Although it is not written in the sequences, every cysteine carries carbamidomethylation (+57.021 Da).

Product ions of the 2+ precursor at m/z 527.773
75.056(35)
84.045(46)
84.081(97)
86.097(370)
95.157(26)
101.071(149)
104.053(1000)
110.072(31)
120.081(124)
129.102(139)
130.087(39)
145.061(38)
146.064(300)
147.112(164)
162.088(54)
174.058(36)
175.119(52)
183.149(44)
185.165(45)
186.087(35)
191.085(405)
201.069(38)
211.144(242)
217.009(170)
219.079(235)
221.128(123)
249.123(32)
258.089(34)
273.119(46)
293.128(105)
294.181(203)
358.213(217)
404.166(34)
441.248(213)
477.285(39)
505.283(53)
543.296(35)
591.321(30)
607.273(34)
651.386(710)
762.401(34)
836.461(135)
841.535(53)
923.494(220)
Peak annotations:
ion	m/z
y1 +K	147.112
y2 +F	294.181
y3 +F	441.248
y5 +PL	651.386
y7 +GQ	836.461
y8 +S	923.494
b2 +MS	219.079
y1-H2O	129.102
y1-NH3	130.087
b2-H2O	201.069
b3-H2O	258.089
a2	191.085
internal-SG	145.061
internal-PL-CO	183.149
internal-GQ	186.087
internal-PL	211.144
internal-SGQ	273.119
internal-PLF	358.213
internal-PLFF	505.283
imm Q-NH3	84.045
imm K-NH3	84.081
imm L/I	86.097
imm Q	101.071
imm M	104.053
imm F	120.081
What it could be: {"MSGQPLFFK": "almost certain"}
Calculated monoisotopic mass: 1053.5317 Da; Source protein: adenosylhomocysteine nucleosidase (IGS65_000600, A0AAX1K3F0); Species: Streptococcus mutans; Order not fixed by the main ion series: G3-Q4, P5-L6

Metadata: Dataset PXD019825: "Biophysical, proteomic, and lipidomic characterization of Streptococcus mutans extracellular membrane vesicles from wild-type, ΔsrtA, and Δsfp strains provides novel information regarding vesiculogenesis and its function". Organism of origin: Streptococcus mutans serotype C. The sample: material: cytoplasmic membrane; medium: Terleckyj defined medium; genotype: sfp deletion. The enzyme used for digestion was trypsin. The mass spectrometer used for acquisition was Q Exactive HF.